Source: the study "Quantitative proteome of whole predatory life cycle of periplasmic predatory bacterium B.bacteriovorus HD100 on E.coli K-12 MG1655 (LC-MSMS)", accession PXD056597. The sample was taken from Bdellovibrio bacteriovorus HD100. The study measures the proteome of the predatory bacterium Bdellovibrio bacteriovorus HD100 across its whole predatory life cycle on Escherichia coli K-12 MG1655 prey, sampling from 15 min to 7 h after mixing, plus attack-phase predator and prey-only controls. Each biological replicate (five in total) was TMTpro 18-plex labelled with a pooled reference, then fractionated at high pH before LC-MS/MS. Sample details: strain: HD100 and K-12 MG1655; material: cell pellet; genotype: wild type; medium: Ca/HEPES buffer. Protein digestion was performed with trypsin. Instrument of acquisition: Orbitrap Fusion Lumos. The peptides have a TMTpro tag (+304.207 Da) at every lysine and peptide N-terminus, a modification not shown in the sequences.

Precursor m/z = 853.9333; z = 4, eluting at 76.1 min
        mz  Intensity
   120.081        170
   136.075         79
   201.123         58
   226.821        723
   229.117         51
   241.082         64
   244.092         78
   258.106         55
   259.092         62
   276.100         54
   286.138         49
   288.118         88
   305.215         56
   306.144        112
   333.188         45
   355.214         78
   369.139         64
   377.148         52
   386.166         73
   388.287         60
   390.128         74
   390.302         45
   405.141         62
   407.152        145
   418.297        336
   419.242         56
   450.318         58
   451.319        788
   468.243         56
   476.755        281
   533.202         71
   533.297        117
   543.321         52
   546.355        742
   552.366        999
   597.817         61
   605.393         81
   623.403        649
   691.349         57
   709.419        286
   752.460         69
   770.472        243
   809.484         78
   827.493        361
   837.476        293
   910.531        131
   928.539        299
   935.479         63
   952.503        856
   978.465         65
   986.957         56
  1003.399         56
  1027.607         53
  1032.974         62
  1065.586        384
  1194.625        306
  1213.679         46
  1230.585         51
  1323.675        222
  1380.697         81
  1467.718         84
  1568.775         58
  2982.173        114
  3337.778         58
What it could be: {"IQYQDIEEGSTM[+15.9949]QEQVDAVTGFATK": "99%"}
Modifications: oxidation on M12 | Chemical formula: C135[13C]14H236N32[15N]4O52S | Calculated monoisotopic mass: 3411.7001 Da | Bond coverage: 19 of 24 | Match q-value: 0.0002 | From protein: DNA-directed RNA polymerase subunit beta' (rpoC, Q6MJ10) | Position in protein: 1021-1045 | Species: Bdellovibrio bacteriovorus | Order taken from the database: M12-V16, D17-A18
Matched peaks:
120.081	immonium F
136.075	immonium Y
201.123	int(VT)
229.117	int(DI)
241.082	int(EE-H2O)
244.092	int(QD)
258.106	int(QE)
259.092	int(EE)
276.100	int(M[+15.9949]Q)
286.138	int(VDA)
305.215	whole tag
306.144	int(TGF)
377.148	int(TM[+15.9949]Q)
386.166	int(QEQ)
390.302	a1
405.141	int(M[+15.9949]QE)
407.152	int(YQD)
418.297	b1
451.319	y1
533.202	int(M[+15.9949]QEQ)
546.355	b2
552.366	y2
605.393	y3-H2O
623.403	y3
709.419	b3
752.460	y4-H2O
770.472	y4
809.484	y5-H2O
827.493	y5
837.476	b4
910.531	y6-H2O
928.539	y6
935.479	b5-NH3
952.503	b5
1027.607	y7
1065.586	b6
1194.625	b7
1213.679	y9
1323.675	b8
1380.697	b9
1467.718	b10
1568.775	b11